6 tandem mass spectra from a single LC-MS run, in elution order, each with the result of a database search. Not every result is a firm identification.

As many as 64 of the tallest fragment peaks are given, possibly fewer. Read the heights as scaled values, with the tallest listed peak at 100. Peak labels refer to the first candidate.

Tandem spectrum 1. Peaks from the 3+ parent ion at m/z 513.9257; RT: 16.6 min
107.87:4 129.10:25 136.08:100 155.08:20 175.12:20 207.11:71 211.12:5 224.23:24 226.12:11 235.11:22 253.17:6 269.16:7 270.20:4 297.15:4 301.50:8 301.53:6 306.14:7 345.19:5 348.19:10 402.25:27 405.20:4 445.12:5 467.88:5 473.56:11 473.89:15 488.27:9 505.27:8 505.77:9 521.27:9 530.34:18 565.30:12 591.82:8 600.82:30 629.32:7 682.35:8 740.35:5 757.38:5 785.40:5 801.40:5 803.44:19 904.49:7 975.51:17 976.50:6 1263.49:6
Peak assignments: no assignments
Proposed sequence: no peptide assigned
Precursor neutral mass: 1538.755 Da

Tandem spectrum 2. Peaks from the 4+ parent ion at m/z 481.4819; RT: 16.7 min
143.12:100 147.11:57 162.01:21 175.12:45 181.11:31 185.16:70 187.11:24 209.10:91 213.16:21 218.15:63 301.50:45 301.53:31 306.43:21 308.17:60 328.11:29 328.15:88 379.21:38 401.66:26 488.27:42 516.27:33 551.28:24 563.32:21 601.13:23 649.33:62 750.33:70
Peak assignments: no assignments
Proposed sequence: no peptide assigned
Precursor neutral mass: 1921.898 Da

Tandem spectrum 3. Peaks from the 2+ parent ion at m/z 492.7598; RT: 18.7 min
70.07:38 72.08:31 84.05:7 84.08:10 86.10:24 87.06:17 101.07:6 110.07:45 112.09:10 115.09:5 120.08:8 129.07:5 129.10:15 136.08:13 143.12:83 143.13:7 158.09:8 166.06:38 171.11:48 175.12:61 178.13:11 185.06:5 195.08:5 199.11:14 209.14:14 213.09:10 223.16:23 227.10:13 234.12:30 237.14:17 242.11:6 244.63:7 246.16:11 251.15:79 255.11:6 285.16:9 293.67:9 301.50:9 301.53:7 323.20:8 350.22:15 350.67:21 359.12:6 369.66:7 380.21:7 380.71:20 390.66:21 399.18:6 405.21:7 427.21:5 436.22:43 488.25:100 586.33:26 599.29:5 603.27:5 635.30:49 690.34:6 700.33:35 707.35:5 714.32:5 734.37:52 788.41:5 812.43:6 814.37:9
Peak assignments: b2 251.15, y1 175.12, y6 734.37, y5 635.30, imm. H 110.07, y7^2 436.22, imm. V 72.08, imm. L/I 86.10, a2 223.16, b3 350.22, imm. R-17 112.09, y1-17 158.09, imm. E-18 84.05, y3 405.21, y7-18^2 427.21
Proposed sequence: LHVTETER 0.85
Precursor mass error: +1.5 ppm
Matched intensity: 37%
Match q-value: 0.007
Precursor neutral mass: 983.505 Da
Looks chimeric with: AVNPDPTDR, 2+, precursor 492.74. Ions: b2 171.11, b3 285.16, y4 488.25, y5 603.27, y6 700.33, y7 814.37

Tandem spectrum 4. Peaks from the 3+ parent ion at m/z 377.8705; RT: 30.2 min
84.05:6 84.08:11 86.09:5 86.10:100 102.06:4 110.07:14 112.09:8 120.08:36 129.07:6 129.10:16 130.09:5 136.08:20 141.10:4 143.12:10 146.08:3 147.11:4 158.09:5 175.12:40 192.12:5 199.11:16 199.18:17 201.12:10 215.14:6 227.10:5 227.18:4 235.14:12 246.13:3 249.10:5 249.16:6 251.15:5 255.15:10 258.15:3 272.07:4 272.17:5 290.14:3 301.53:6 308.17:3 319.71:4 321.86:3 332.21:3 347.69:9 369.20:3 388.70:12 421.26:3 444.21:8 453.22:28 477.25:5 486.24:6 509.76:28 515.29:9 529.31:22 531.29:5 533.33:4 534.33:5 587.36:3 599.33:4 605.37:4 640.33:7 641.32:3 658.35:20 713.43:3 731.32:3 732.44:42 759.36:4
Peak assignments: imm. L/I 86.10, y1 175.12, y8^2 509.76, y7^2 453.22, a2 199.18, y6^2 388.70, imm. R-17 112.09, y7-18^2 444.21, imm. E-18 84.05, y4-17 486.24, y1-17 158.09, y6-17 759.36, imm. E 102.06, y5-17 599.33, b2 227.18, y2 290.14
Proposed sequence: LLEC[Carbamidomethyl]LGRDR 0.90
Precursor mass error: +2.7 ppm
Matched intensity: 42%
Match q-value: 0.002
Species: Streptomyces peucetius
Precursor neutral mass: 1130.590 Da

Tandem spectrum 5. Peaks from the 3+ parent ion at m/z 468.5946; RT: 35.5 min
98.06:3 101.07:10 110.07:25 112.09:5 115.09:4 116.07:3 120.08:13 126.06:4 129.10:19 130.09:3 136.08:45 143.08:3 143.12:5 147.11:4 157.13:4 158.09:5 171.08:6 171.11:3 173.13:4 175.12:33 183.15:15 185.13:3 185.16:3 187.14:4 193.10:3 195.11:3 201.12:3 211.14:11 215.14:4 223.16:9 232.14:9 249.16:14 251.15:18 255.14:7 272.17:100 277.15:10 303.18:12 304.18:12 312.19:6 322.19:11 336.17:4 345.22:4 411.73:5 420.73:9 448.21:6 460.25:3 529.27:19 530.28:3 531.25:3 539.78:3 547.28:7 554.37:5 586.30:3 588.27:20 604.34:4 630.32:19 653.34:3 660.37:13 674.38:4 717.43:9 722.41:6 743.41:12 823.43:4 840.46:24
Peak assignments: y2 272.17, imm. Y 136.08, y1 175.12, y6 588.27, b7 717.43, y2-17 255.14, y1-17 158.09, imm. R-17 112.09, b6 554.37, y5 531.25
Proposed sequence: AKALLGYVGGSDPR 0.85
Precursor mass error: +3.6 ppm
Matched intensity: 36%
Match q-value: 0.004
Species: Streptomyces peucetius
Precursor neutral mass: 1402.762 Da

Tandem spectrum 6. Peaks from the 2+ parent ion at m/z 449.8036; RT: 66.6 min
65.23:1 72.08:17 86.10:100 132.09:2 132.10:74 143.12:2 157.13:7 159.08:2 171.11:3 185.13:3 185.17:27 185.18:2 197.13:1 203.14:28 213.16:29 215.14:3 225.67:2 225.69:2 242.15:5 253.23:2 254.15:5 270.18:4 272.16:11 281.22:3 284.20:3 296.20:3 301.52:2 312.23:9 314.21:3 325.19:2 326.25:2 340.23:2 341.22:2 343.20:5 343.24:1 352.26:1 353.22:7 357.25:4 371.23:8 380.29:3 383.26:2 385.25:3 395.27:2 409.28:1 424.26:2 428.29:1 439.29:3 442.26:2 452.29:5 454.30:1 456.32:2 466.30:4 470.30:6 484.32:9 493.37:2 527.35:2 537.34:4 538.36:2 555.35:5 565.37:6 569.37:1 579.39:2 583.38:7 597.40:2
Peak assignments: imm. L/I 86.10, y1 132.10, b2 213.16, y2 203.14, a2 185.17, imm. V 72.08, int(LTG) 272.16, b3 312.23, int(VLTG) 371.23, b6 583.38, b6-18 565.37, int(LTG-18) 254.15, int(TGLA) 343.20, int(GLA) 242.15, int(LTGL) 385.25, int(LT) 215.14, y2-18 185.13, int(VLT) 314.21, int(VLT-18) 296.20, int(GL) 171.11, int(GL-28) 143.12, int(TG) 159.08, int(LVL) 326.25, int(LT-18) 197.13
Proposed sequence: VLVLTGLAL 0.55
Precursor neutral mass: 897.593 Da

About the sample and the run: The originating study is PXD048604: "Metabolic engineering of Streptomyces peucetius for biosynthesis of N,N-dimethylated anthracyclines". The biological source of the sample is Streptomyces peucetius subsp. caesius. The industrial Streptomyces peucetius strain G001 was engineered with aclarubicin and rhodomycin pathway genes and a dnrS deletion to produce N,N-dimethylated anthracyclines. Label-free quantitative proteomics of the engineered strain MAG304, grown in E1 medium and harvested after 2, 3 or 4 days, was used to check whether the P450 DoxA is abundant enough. Digestion protease: trypsin. Acquisition: HCD on Q Exactive HF.